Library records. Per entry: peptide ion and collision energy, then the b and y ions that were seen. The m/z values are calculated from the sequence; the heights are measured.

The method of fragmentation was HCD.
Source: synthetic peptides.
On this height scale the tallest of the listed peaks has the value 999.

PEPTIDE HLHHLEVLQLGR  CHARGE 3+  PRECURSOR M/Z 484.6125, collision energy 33
    175.12,120 [y1]
    232.14,120 [y2]
    251.15,400 [b2]
    263.14,539 [b4++]
    293.69,30 [y5++]
    319.68,330 [b5++]
    345.22,260 [y3]
    384.20,999 [b6++]
    388.21,330 [b3]
    433.74,350 [b7++]
    473.28,500 [y4]
    490.28,60 [b8++]
    525.27,380 [b4]
    532.81,210 [y9++]
    554.31,40 [b9++]
    586.37,589 [y5]
    601.34,130 [y10++]
    638.35,40 [b5]
    657.89,50 [y11++]
    685.44,470 [y6]
    767.39,100 [b6]
    814.48,549 [y7]
    866.46,60 [b7]
    927.56,210 [y8]
    979.55,20 [b8]
    1064.62,60 [y9]

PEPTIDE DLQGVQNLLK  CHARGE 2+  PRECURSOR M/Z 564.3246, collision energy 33
    147.11,259 [y1]
    229.12,426 [b2]
    260.20,185 [y2]
    357.18,111 [b3]
    373.28,92 [y3]
    414.20,130 [b4]
    450.27,55 [y8++]
    487.32,240 [y4]
    513.27,37 [b5]
    615.38,296 [y5]
    714.45,130 [y6]
    771.47,999 [y7]
    899.53,222 [y8]

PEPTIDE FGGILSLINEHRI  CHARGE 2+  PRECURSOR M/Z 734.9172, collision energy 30
    132.10,80 [y1]
    205.10,70 [b2]
    262.12,410 [b3]
    288.20,100 [y2]
    375.20,330 [b4]
    425.26,170 [y3]
    488.29,110 [b5]
    491.28,90 [y8++]
    547.82,190 [y9++]
    604.36,80 [y10++]
    632.87,140 [y11++]
    661.38,120 [y12++]
    668.35,360 [y5]
    669.37,220 [b12++]
    688.40,80 [b7]
    781.43,460 [y6]
    894.52,300 [y7]
    981.55,999 [y8]
    1094.63,629 [y9]

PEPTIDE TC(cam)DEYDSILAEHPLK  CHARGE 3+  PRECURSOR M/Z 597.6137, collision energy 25
    147.11,50 [y1]
    262.09,260 [b2]
    347.70,50 [y6++]
    357.25,190 [y3]
    377.11,60 [b3]
    404.24,290 [y7++]
    460.78,30 [y8++]
    494.31,110 [y4]
    504.30,50 [y9++]
    506.16,70 [b4]
    561.81,50 [y10++]
    623.35,170 [y5]
    643.34,150 [y11++]
    669.22,40 [b5]
    694.39,639 [y6]
    707.86,140 [y12++]
    717.80,20 [b12++]
    765.38,999 [y13++]
    784.25,110 [b6]
    807.47,659 [y7]
    845.39,260 [y14++]
    871.28,210 [b7]
    920.56,70 [y8]
    984.36,110 [b8]
    1007.59,50 [y9]
    1122.62,50 [y10]
    1285.68,10 [y11]

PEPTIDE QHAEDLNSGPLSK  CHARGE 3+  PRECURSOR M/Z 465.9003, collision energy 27
    147.11,90 [y1]
    222.64,180 [y4++]
    234.14,330 [y2]
    251.16,30 [y5++]
    266.12,90 [b2]
    291.12,100 [b5++]
    294.67,60 [y6++]
    337.16,40 [b3]
    347.23,80 [y3]
    347.66,50 [b6++]
    351.69,50 [y7++]
    404.68,30 [b7++]
    444.28,529 [y4]
    501.30,519 [y5]
    581.23,769 [b5]
    588.34,999 [y6]
    694.32,490 [b6]
    702.38,539 [y7]
    808.36,70 [b7]
    952.41,20 [b9]

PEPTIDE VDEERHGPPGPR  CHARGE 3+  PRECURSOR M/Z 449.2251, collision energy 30
    175.12,40 [y1]
    215.10,70 [b2]
    262.15,60 [y5++]
    329.19,20 [y3]
    383.68,20 [b6++]
    412.19,70 [b7++]
    426.25,220 [y4]
    437.24,60 [y8++]
    460.71,20 [b8++]
    501.77,140 [y9++]
    523.30,70 [y5]
    566.29,410 [y10++]
    580.32,60 [y6]
    623.80,999 [y11++]
    629.29,40 [b5]
    717.38,30 [y7]
    766.35,30 [b6]
    823.37,60 [b7]

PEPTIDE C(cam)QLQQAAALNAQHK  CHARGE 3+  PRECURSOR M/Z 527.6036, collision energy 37
    147.11,420 [y1]
    284.17,929 [y2]
    289.10,999 [b2]
    355.70,140 [y6++]
    391.22,100 [y7++]
    402.18,769 [b3]
    412.23,140 [y3]
    426.74,70 [y8++]
    462.26,30 [y9++]
    483.27,400 [y4]
    530.24,769 [b4]
    590.32,40 [y11++]
    597.31,869 [y5]
    658.30,529 [b5]
    710.39,549 [y6]
    729.33,200 [b6]
    781.43,599 [y7]
    800.37,80 [b7]
    852.47,430 [y8]
    871.41,50 [b8]
    923.51,170 [y9]
    1051.56,50 [y10]

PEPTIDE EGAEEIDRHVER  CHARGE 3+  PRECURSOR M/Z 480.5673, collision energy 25
    187.07,83 [b2]
    270.65,55 [y4++]
    304.16,83 [y2]
    348.70,305 [y5++]
    403.23,139 [y3]
    406.21,333 [y6++]
    462.75,749 [y7++]
    527.28,999 [y8++]
    591.80,694 [y9++]
    627.32,472 [y10++]
    633.29,55 [b11++]
    655.83,472 [y11++]

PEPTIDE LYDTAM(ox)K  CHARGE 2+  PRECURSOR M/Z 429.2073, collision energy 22
    147.11,30 [y1]
    277.15,200 [b2]
    294.15,30 [y2]
    365.19,40 [y3]
    372.67,30 [y6++]
    392.18,30 [b3]
    466.23,110 [y4]
    581.26,999 [y5]
    744.32,450 [y6]